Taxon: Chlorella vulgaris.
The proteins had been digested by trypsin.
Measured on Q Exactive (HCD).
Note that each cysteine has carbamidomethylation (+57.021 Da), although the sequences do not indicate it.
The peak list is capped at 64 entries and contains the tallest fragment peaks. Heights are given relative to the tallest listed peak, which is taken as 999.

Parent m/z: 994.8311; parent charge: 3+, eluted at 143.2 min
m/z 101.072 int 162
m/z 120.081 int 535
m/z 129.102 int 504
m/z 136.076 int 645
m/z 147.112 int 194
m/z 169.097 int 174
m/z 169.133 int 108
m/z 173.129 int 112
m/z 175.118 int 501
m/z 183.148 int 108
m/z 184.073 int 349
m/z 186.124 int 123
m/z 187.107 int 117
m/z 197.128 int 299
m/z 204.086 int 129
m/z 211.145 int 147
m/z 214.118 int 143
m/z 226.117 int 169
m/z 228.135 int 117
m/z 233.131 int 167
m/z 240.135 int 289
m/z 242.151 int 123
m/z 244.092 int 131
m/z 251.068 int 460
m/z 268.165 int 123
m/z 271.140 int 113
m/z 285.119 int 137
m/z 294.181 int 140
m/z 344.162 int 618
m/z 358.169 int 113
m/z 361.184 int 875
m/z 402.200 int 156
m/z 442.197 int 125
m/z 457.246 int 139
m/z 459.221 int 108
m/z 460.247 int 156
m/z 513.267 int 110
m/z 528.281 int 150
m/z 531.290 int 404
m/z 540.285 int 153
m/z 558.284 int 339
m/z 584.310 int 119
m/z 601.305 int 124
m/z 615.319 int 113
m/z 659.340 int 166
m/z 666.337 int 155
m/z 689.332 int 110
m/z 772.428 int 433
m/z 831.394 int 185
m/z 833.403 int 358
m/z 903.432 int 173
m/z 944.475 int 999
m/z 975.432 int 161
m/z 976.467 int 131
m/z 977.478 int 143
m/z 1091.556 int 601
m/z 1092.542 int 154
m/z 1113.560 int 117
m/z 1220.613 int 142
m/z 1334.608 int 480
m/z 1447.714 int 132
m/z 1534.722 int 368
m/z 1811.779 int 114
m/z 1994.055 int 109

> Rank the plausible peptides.
STNVGVTVYPVM[+15.9949]IASLDQFGDLQAVGER, 0.99

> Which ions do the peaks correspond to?
imm Q at 101.072; imm F at 120.081; imm Y at 136.076; internal-PV-CO at 169.133; y1 at 175.118; internal-NV-CO at 186.124; internal-PV at 197.128; internal-NV at 214.118; internal-AVG at 228.135; internal-LQ at 242.151; internal-DQ at 244.092; internal-NVG at 271.140; b3-H2O at 285.119; y3-NH3 at 344.162; y3 at 361.184; b4 at 402.200; b5-NH3 at 442.197; internal-PVM[+15.9949]I at 457.246; b5 at 459.221; y4 at 460.247; internal-PVM[+15.9949]IA at 528.281; y5 at 531.290; b6-H2O at 540.285; b6 at 558.284; y11-H2O²⁺ at 601.305; internal-PVM[+15.9949]IAS at 615.319; b7 at 659.340; y7 at 772.428; y9 at 944.475; y10 at 1091.556; y12 at 1334.608; y13 at 1447.714; y14 at 1534.722

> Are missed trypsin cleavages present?
Count: 0.

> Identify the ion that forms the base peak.
Ion: y9. m/z: 944.475. Corresponds to the last 9 residues (GDLQAVGER), charge 1+.